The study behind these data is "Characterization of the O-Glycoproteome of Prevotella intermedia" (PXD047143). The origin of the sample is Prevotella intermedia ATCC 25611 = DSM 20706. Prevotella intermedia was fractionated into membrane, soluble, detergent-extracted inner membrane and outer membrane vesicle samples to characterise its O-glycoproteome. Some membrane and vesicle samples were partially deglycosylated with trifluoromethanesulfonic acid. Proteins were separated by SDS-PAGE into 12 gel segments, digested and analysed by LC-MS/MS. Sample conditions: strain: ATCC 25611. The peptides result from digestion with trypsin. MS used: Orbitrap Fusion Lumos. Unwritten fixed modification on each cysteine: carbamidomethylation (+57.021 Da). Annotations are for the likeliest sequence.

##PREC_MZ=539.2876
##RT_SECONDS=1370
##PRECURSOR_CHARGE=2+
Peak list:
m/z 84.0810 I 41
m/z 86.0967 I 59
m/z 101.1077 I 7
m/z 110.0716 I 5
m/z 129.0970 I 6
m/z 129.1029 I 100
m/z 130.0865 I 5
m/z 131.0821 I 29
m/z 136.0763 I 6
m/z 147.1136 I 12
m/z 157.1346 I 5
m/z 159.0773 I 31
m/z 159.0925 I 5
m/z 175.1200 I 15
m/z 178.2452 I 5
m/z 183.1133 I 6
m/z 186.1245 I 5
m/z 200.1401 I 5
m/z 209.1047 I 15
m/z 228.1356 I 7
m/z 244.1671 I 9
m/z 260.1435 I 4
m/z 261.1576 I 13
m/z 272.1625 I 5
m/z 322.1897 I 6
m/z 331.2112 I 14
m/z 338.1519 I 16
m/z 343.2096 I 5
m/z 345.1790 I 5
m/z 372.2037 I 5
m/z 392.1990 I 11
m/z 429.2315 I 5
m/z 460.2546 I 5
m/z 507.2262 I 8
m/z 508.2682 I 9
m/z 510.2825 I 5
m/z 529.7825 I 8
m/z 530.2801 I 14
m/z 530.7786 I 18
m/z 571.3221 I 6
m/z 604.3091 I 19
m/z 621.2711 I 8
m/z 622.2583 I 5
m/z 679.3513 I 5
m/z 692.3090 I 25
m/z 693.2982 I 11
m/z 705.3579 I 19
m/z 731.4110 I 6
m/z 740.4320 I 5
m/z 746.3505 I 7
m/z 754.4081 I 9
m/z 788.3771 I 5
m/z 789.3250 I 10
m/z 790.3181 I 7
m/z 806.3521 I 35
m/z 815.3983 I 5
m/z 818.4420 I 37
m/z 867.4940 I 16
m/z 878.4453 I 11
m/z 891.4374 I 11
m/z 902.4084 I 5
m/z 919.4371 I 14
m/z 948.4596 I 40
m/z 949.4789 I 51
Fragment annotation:
* 86.0967 = immonium L/I
* 949.4789 = y8
* 84.0810 = immonium K-NH3
* 530.7786 = p-NH3^2
* 338.1519 = y2
* 175.1200 = y1
* 530.2801 = p-H2O^2
* 878.4453 = y7
* 101.1077 = a1
* 183.1133 = b2-NH3
* 740.4320 = b7
* 679.3513 = y5
* 200.1401 = b2
First choice: KAAQLIDM[+31.9898]R (prob. 0.80) or KMSGTIGVER (prob. 0.10)
Another sequence also explains some of the peaks.
Observed mass: 1076.561 Da